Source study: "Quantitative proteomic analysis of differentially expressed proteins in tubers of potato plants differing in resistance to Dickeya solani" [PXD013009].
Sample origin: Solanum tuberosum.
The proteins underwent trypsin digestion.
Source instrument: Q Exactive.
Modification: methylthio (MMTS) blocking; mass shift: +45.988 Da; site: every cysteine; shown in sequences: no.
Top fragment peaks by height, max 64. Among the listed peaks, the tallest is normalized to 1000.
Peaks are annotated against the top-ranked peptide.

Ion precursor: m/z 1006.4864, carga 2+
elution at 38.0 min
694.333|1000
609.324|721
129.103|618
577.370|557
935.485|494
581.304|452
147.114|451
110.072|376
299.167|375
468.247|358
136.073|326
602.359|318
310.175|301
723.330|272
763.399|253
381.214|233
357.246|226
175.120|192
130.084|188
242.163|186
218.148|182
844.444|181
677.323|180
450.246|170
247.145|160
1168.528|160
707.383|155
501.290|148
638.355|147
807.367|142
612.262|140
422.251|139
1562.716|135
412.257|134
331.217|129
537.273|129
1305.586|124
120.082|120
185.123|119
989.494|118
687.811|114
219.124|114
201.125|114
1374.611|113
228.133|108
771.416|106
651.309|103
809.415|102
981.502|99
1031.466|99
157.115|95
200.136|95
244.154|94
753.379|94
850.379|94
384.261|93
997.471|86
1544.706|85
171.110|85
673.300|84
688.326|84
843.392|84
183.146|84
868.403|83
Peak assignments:
y1 +K: 147.11
y2 +Y: 310.18
y3 +A: 381.21
y4 +S: 468.25
y6 +AV: 638.36
y7 +D: 753.38
y8 +D: 868.40
y9 +Y: 1031.47
y10 +H: 1168.53
y11 +H: 1305.59
y14 +SGL: 1562.72
y15++ +H: 850.38
b2 +LG: 171.11
b5 +AAH: 450.25
b6 +S: 537.27
b8 +GL: 707.38
b9 +H: 844.44
b10 +H: 981.50
b13 +YDD: 1374.61
b13++: 687.81
b14++ +A: 723.33
b15 +V: 1544.71
y1-H2O: 129.10
y1-NH3: 130.08
b16-H2O++: 807.37
a5: 422.25
precursor-H2O++: 997.47
H immonium: 110.07
Y immonium: 136.07
Candidate sequences:
1. LGAAHSGLHHYDDAVSAYK: secure, 99%
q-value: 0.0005 | Protein match: STI1 domain-containing protein (KY290_035441, A0ABQ7U7W9) | Position in protein: 76-94 | Species: Solanum tuberosum | Observed mass: 2010.958 Da